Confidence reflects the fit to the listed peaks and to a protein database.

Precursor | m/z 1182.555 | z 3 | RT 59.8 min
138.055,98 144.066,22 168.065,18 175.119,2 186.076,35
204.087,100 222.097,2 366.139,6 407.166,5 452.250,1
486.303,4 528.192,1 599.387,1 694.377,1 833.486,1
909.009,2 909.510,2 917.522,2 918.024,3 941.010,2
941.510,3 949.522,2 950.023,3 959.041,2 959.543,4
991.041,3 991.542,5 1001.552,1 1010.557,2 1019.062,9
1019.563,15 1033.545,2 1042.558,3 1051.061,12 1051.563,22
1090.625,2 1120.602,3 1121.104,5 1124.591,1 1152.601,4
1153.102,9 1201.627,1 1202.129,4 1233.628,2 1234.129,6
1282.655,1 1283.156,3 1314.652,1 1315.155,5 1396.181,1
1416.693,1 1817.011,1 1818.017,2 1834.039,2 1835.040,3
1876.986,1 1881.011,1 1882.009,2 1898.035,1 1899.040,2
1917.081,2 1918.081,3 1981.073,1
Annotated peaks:
| m/z | ion |
|---|---|
| 175.119 | y1 +R |
| 486.303 | y4 +PTL |
| 599.387 | y5 +L |
| 833.486 | y7 +SF |
| 1090.625 | y10 +GSL |
| 452.250 | b1 +[+304.2071]-M[+15.9949] |
| 694.377 | b3 +IE |
| 1001.552 | b7-CH4SO |
| 138.055 | HexNAc fragment |
| 144.066 | HexNAc fragment |
| 168.065 | HexNAc-2H2O |
| 186.076 | HexNAc-H2O |
| 204.087 | HexNAc |
| 366.139 | HexHexNAc |
| 528.192 | Hex2HexNAc |
| 949.522 | Y0(2+) |
| 1051.061 | Y1(2+) |
| 1233.628 | Y3(2+) |
| 1314.652 | Y4(2+) |
| 1898.035 | Y0 |
| 950.023 | Y0(2+) M+1 |
| 1051.563 | Y1(2+) M+1 |
| 1899.040 | Y0 M+1 |
Candidate sequences:
1) [+304.2071]-M[+15.9949]IENGSLSFLPTLR carrying about 1648 Da of N-glycan of unsettled composition 0.90
Measured neutral mass: 3544.643 Da

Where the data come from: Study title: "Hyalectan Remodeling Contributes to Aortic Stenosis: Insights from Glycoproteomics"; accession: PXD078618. The sample analysed here came from Homo sapiens. Sample conditions: material: aortic valve leaflet; extract: guanidine HCl extract, glycopeptide enriched (HILIC-Z); multiplexed groups: control valve, noncalcified and calcified regions of diseased valve, pooled reference. The digest was prepared with trypsin. Instrument: Orbitrap Ascend; fragmentation: HCD.